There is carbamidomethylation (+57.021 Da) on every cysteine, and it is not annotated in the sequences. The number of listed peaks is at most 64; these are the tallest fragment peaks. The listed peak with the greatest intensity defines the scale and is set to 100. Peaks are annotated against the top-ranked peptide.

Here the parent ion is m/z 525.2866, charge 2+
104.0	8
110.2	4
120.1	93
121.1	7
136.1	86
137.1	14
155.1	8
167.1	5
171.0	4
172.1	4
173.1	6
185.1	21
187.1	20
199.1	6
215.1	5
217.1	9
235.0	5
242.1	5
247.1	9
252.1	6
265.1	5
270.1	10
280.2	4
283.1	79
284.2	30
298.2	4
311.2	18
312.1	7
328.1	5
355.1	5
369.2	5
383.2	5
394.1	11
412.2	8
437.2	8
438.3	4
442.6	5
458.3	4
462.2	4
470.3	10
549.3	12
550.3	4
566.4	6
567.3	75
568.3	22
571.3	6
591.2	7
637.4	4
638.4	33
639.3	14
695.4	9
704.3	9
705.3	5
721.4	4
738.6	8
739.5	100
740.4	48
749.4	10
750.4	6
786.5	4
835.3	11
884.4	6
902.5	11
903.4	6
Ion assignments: 185.1 -> y1 +R[Label:13C(6)15N(4)]; 298.2 -> y2 +I; 369.2 -> y3 +A; 470.3 -> y4 +T; 567.3 -> y5 +P; 638.4 -> y6 +A; 739.5 -> y7 +T; 902.5 -> y8 +Y; 311.2 -> b2 +FY; 412.2 -> b3 +T; 167.1 -> y1-18; 280.2 -> y2-18; 549.3 -> y5-18; 721.4 -> y7-18; 884.4 -> y8-18; 394.1 -> b3-18; 283.1 -> a2; 136.1 -> immonium Y; 568.3 -> y5+i; 639.3 -> y6+i; 740.4 -> y7+i; 903.4 -> y8+i
Putative IDs:
* FYTAPTAIR[Label:13C(6)15N(4)] | 0.99
Modified residues: a heavy SILAC label on R9
Calculated monoisotopic mass: 1048.5581 Da
Error: +0.5 ppm
Intensity explained: 60%
Bond coverage: 8 of 8
Precursor neutral mass: 1048.559 Da
Order taken from the database: none

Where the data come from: Organism of origin: Homo sapiens. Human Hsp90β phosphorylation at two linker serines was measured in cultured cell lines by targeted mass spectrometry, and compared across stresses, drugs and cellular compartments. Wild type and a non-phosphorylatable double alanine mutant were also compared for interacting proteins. Note that the instrument was Orbitrap Fusion. Fragment masses are of low resolution, good to about 0.5 m/z.